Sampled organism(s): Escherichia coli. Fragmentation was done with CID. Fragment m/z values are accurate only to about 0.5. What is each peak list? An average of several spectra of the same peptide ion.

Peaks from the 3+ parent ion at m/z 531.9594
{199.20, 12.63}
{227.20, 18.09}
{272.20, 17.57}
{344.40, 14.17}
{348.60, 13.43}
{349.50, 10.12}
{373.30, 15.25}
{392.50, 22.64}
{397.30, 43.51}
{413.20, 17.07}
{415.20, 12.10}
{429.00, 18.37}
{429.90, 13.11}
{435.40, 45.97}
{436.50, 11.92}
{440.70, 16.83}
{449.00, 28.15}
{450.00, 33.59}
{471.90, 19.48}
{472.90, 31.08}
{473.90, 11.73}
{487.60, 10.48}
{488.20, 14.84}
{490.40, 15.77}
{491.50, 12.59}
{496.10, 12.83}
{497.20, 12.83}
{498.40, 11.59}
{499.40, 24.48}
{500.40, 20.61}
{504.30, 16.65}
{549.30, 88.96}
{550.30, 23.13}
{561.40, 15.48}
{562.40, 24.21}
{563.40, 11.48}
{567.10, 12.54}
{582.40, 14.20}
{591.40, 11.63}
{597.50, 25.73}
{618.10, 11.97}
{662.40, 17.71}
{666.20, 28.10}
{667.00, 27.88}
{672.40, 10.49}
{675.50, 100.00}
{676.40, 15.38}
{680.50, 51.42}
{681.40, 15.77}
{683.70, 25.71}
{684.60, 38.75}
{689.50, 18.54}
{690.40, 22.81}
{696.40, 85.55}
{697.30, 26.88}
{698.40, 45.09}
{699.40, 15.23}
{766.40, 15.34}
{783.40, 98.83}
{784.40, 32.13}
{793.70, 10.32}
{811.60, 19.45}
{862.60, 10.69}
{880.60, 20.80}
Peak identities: y2 +PR (272.20), y3 +Y (435.40), y4 +N (549.30), y5 +F (696.40), y6 +S (783.40), y7++ +L (449.00), y8++ +T (499.40), y10++ +LA (591.40), y12++ +DA (684.60), b2 +IL (227.20), b4 +DA (413.20), b7 +LAT (698.40), b8 +L (811.60), b9++ +S (450.00), y6-NH3 (766.40), b8-H2O++ (397.30), a2 (199.20), y3 13C (436.50), y4 13C (550.30), y5 13C (697.30), b7 13C (699.40), y6 13C (784.40)
Assignment: ILDALATLSFNYPR (confidence 99%)
PTMs: none | Elemental formula: C74H116N18O21 | Calculated monoisotopic mass: 1592.8562 Da | Order taken from the database: D3-A4, L5-A6, P13-R14